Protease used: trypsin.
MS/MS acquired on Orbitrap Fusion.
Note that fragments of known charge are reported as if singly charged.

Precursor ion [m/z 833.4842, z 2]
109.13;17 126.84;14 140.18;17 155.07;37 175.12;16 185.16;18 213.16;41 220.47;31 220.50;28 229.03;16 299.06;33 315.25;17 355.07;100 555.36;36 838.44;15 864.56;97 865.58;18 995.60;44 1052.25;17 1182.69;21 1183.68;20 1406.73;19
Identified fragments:
175.12	y1 +R
555.36	y5
864.56	y8 +PLV
995.60	y9 +M
213.16	b2 +VL
185.16	a2
Sequence: VLTDIEMPLVPVLAR - high, 90%
PTMs: none
Mass error: +0.2 ppm
Intensity explained: 37%
Cleavages seen: 5 of 14
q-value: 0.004
Order not shown by the fragments: V1-L2, T3-E6, P8-V10, P11-A14